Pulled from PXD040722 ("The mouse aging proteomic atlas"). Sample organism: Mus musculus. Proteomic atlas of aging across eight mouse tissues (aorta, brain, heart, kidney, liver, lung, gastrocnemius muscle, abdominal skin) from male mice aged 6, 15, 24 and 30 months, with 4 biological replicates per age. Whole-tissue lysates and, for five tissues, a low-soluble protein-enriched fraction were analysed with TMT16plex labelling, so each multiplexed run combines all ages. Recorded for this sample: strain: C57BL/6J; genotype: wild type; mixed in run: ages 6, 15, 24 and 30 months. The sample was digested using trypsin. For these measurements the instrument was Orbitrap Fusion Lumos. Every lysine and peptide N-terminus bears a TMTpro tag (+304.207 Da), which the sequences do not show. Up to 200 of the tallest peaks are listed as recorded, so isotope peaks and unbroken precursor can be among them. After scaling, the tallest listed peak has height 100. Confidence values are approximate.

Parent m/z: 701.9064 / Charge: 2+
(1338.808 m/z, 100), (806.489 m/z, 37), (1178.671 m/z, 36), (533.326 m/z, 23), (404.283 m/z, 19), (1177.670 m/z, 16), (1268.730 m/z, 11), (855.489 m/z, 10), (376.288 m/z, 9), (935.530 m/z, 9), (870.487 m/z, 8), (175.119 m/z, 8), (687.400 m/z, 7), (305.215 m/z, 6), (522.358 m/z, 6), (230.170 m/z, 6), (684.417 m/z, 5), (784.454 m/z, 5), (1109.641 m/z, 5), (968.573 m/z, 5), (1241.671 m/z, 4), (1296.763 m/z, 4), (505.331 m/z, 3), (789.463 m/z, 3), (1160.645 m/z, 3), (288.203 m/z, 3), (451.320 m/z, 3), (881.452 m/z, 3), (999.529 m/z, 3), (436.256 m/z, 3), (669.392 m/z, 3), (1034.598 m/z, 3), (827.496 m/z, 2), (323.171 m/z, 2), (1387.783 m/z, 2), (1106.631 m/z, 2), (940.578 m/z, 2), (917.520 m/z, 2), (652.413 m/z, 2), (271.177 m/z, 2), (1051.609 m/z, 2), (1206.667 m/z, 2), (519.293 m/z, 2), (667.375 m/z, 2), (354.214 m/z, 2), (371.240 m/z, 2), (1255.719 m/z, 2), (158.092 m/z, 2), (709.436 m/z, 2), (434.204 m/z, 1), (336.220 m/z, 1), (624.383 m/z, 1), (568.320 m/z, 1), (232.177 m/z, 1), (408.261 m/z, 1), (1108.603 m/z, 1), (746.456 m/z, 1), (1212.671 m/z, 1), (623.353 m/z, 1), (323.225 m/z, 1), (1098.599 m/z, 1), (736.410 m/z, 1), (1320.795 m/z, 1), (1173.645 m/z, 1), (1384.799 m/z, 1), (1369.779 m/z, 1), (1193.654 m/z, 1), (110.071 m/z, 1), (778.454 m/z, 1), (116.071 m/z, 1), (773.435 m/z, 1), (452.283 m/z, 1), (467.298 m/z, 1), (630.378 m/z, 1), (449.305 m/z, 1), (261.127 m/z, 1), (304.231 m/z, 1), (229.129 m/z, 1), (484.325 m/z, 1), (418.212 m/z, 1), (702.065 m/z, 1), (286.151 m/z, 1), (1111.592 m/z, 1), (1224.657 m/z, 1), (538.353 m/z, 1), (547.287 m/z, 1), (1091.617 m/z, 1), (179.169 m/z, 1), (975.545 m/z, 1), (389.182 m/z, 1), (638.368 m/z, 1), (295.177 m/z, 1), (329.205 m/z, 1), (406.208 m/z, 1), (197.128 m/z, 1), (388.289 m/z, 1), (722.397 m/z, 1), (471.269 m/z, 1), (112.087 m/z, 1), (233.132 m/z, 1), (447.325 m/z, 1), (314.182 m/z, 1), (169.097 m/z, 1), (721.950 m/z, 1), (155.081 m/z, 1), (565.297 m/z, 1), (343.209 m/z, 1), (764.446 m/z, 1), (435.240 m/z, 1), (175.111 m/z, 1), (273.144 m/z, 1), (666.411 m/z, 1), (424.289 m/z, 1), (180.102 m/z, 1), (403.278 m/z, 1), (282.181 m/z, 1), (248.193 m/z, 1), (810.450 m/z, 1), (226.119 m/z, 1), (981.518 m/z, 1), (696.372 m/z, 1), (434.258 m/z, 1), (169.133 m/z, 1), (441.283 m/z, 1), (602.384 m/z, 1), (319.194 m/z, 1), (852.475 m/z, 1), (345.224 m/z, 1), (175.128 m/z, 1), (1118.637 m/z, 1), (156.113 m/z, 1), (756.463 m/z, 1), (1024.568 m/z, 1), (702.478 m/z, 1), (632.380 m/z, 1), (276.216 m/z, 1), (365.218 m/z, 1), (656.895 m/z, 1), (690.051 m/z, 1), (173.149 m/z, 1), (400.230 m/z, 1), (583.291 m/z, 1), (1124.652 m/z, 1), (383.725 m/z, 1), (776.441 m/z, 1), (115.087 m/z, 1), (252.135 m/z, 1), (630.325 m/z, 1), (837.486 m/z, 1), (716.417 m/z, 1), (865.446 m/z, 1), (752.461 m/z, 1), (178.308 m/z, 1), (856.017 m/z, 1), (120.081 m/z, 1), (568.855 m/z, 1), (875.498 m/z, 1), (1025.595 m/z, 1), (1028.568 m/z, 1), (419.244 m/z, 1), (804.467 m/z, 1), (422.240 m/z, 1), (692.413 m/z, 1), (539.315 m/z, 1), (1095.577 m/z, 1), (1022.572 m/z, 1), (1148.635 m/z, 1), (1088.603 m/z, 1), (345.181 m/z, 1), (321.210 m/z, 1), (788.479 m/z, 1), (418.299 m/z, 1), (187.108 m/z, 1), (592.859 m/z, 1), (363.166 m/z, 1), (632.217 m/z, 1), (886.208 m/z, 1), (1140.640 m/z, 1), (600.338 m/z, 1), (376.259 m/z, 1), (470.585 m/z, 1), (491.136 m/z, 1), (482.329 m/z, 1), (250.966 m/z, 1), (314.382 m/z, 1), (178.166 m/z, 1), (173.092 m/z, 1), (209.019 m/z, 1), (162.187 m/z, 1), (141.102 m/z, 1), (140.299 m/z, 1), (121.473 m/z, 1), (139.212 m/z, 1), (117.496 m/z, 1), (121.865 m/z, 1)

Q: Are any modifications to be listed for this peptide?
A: Yes. What should be reported: oxidation on M8.

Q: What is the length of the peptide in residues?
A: 10 residues in total.

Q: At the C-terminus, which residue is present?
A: R, that is, arginine.

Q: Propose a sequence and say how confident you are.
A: VEPGPALM[Oxidation]LR (0.99)

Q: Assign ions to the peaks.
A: 112.087: immonium R-NH3; 158.092: y1-NH3; 175.119: y1; 226.119: internal-GPA; 252.135: internal-PGP; 271.177: y2-NH3; 282.181: internal-PAL; 288.203: y2; 305.215: cleaved tag; 323.171: internal-PGPA; 371.240: y3-CH4SO; 376.288: a1; 404.283: b1; 418.212: y3-NH3; 435.240: y3; 436.256: internal-PGPAL; 484.325: y4-CH4SO; 505.331: a2; 533.326: b2; 583.291: internal-PGPALM[Oxidation]; 602.384: a3; 630.378: b3; 652.413: y6-CH4SO; 669.392: b4-H2O; 687.400: b4; 709.436: y7-CH4SO; 716.417: y6; 756.463: a5; 773.435: y7; 784.454: b5; 806.489: y8-CH4SO; 827.496: a6; 837.486: b6-H2O; 855.489: b6; 870.487: y8; 935.530: y9-CH4SO; 940.578: a7; 968.573: b7; 981.518: y9-H2O; 999.529: y9; 1051.609: b8-CH4SO